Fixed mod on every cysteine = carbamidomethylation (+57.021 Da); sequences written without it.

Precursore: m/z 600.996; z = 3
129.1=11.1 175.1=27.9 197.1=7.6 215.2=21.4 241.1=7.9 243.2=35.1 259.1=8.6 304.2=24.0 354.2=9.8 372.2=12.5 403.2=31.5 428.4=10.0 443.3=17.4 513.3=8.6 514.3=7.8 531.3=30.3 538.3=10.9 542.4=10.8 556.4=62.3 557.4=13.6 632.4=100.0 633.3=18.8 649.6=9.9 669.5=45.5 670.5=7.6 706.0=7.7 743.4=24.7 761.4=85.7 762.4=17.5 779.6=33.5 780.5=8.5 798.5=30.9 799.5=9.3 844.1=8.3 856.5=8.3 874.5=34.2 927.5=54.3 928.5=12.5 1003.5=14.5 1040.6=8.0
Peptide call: KAATAILEELETQVER
Assignment confidence: secure, 99%
Other contenders: none found
Theoretical neutral mass: 1799.9629 Da | Intensity explained: 83% | Bond coverage: 12 of 15
Fragment ions:
129.1=11.1 [?] 175.1=27.9 [y1] 197.1=7.6 [?] 215.2=21.4 [?] 241.1=7.9 [?] 243.2=35.1 [a3] 259.1=8.6 [?] 304.2=24.0 [y2] 354.2=9.8 [b4-H2O] 372.2=12.5 [b4] 403.2=31.5 [y3] 428.4=10.0 [?] 443.3=17.4 [b5] 513.3=8.6 [y4-H2O] 514.3=7.8 [?] 531.3=30.3 [y4] 538.3=10.9 [b6-H2O] 542.4=10.8 [?] 556.4=62.3 [b6] 557.4=13.6 [b6 13C] 632.4=100.0 [y5] 633.3=18.8 [y5 13C] 649.6=9.9 [?] 669.5=45.5 [b7] 670.5=7.6 [b7 13C] 706.0=7.7 [?] 743.4=24.7 [y6-H2O] 761.4=85.7 [y6] 762.4=17.5 [y6 13C] 779.6=33.5 [?] 780.5=8.5 [?] 798.5=30.9 [b8] 799.5=9.3 [b8 13C] 844.1=8.3 [?] 856.5=8.3 [y7-H2O] 874.5=34.2 [y7] 927.5=54.3 [b9] 928.5=12.5 [b9 13C] 1003.5=14.5 [y8] 1040.6=8.0 [b10]

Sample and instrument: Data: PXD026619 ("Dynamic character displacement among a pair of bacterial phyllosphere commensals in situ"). Species listed for the study: Rhizobium sp. Leaf68 and Sphingomonas sp. Leaf257. Digestion was done with trypsin. The spectra come from Orbitrap Fusion, and fragmentation was by HCD. Fragment tolerance: 0.5 m/z.